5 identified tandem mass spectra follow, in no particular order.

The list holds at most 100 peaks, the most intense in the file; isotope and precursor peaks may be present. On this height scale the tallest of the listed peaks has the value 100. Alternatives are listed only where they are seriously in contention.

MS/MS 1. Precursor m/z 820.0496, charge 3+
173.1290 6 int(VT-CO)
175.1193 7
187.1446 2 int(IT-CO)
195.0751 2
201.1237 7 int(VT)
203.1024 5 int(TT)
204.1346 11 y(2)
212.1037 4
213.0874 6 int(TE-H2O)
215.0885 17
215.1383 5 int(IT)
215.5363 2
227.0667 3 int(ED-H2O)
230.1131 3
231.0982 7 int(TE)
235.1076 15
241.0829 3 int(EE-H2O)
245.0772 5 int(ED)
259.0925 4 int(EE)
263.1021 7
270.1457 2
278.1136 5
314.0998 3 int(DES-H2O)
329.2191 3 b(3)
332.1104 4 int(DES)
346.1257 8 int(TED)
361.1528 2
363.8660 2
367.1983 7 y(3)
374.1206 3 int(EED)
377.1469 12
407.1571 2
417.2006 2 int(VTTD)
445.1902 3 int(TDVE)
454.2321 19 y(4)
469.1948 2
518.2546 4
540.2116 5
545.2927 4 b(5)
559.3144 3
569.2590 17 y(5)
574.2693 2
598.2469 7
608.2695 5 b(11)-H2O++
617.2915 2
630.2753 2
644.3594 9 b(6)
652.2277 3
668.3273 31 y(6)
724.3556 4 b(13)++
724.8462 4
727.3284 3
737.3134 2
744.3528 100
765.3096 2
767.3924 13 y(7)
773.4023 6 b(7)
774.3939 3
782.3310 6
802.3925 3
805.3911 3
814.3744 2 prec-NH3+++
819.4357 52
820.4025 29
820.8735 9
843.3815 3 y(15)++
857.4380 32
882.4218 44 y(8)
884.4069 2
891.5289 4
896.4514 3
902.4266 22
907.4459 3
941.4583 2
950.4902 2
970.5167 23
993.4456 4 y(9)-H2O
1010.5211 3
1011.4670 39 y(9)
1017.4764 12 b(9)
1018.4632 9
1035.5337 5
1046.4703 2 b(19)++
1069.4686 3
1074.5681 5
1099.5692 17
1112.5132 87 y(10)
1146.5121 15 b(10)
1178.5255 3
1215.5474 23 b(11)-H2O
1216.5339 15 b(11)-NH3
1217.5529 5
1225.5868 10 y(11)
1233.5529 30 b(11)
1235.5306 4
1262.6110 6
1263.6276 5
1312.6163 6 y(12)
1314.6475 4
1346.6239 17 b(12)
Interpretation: KVTTDVEEDESITEDVVDSYGK
P(correct): 0.99
PTMs: none
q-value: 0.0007
Protein: N-acetylneuraminate-9-phosphate synthase (nansa, Q6P0K4)
Location: 334-355

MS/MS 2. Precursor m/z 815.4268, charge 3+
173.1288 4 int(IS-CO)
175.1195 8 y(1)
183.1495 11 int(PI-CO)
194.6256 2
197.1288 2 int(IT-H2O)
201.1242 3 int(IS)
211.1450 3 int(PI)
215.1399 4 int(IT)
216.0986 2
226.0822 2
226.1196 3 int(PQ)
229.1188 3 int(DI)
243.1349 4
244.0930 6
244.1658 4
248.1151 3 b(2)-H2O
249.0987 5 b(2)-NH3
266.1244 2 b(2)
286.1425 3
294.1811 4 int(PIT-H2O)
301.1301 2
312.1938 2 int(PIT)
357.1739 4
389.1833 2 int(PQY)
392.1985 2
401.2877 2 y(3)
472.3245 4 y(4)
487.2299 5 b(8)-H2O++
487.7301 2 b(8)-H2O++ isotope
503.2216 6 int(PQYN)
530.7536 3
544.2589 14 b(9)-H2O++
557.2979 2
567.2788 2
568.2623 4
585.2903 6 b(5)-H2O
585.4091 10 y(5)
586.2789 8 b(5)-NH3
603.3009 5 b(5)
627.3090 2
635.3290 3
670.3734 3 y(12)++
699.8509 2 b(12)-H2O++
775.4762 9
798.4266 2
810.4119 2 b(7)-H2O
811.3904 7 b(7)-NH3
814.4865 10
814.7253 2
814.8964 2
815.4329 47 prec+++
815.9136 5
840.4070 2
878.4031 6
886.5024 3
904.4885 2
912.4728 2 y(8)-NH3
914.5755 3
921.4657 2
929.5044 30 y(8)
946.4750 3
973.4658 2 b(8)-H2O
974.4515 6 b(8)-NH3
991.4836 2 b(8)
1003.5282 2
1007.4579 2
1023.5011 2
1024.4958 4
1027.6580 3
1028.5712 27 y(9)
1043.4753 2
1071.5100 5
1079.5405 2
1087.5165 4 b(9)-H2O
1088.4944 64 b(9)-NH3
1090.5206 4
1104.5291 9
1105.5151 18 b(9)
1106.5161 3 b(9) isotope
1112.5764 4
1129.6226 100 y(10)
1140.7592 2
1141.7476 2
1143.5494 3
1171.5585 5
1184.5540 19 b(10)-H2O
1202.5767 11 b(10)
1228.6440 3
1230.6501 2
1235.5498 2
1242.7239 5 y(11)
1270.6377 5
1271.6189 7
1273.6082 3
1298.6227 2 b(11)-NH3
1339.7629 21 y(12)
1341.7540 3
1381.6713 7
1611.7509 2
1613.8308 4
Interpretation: QHISHPQYNPITVDNDIALLR
P(correct): 0.99
PTMs: none
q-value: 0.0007
Protein: Vitamin K-dependent protein C (proca, Q7T3B6)
Location: 267-287

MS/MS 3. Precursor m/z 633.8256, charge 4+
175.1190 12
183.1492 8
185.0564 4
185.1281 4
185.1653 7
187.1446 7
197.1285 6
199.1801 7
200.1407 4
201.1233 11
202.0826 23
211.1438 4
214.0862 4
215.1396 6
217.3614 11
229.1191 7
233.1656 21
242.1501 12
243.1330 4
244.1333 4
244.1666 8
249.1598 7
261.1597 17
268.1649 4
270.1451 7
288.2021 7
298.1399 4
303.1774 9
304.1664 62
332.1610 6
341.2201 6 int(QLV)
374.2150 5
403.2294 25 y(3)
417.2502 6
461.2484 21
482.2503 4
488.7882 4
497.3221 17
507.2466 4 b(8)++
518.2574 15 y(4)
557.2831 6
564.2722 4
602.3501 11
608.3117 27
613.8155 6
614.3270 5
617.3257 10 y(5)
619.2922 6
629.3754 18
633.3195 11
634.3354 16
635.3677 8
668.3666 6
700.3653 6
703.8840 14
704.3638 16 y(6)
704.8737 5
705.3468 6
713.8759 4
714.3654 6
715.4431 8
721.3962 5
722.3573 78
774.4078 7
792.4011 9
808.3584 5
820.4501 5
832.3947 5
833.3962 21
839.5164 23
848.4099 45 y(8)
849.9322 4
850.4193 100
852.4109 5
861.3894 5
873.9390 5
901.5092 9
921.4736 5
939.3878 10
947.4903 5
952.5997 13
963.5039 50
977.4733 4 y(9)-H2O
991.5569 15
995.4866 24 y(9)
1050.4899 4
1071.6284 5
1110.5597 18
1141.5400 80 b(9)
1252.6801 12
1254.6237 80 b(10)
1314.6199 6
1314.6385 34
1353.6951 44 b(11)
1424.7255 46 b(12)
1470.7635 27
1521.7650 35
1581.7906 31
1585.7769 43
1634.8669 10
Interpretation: RNIAHYEEQLVALFGSSVDLRD
P(correct): 0.99
PTMs: none
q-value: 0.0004
Protein: cAMP-dependent protein kinase type II-alpha regulatory subunit (prkar2aa, A9C3T0)
Location: 376-397

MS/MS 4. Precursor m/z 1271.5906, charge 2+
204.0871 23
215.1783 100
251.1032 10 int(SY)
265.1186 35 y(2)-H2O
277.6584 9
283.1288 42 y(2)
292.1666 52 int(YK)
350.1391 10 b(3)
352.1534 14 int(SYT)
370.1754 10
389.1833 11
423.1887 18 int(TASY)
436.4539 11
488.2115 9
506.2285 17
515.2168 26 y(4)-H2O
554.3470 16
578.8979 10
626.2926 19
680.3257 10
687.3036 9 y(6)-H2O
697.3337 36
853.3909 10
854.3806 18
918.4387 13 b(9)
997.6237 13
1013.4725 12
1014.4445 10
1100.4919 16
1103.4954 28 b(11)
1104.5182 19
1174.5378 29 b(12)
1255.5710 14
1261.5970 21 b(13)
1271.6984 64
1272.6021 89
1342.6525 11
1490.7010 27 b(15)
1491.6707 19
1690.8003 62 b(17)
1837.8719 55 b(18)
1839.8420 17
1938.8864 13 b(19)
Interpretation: GEYKPSGQAGQASTQSLFTASYTY
P(correct): 0.90
PTMs: none
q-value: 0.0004
Protein: Fructose-bisphosphate aldolase B (aldob, Q8JH71)
Location: 341-364

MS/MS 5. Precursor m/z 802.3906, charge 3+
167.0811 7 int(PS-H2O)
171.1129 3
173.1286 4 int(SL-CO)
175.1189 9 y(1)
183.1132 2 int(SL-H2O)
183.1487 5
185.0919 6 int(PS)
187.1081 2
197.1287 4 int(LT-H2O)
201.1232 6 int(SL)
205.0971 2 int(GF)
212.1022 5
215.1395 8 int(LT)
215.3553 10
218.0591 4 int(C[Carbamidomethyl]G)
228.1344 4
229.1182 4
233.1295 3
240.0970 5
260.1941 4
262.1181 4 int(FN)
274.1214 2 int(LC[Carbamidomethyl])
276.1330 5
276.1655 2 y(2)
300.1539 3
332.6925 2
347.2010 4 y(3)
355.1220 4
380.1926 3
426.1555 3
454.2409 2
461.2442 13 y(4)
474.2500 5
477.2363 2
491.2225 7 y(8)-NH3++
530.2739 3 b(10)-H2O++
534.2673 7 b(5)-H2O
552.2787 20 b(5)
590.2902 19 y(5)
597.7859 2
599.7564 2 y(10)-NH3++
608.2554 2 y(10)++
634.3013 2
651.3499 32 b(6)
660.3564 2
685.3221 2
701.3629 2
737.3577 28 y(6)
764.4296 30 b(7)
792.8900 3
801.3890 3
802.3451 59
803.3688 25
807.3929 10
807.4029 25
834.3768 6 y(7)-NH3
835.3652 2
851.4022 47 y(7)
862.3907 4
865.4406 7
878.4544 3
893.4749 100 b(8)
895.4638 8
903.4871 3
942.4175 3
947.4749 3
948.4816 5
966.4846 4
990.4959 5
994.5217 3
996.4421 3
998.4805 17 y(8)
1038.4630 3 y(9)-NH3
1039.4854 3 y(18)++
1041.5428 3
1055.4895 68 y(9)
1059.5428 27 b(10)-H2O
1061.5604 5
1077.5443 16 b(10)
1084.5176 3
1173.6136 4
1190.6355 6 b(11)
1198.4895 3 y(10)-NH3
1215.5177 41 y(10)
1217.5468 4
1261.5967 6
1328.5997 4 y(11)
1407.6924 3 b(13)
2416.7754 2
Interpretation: [Acetyl]-ALTSHVLEPSLC[Carbamidomethyl]GFNFENATR
P(correct): 0.99
PTMs: acetylation on the N-terminus and carbamidomethylation on C12
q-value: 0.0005
Protein: Proteasome subunit beta (psmb13a, Q1LWY1)
Location: 2-22

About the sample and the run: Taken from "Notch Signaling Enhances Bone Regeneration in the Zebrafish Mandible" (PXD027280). The sample derives from Danio rerio. Homogenized mandible tissue protein (200 µg) digested by FASP with LysC and trypsin, C18 desalted; nanoUPLC 180 min reversed-phase gradient on Q Exactive HF, positive ESI, Top15 data-dependent HCD. Proteins were digested with trypsin. The spectra were recorded on Q Exactive HF. Note that fragments of known charge are reported as if singly charged.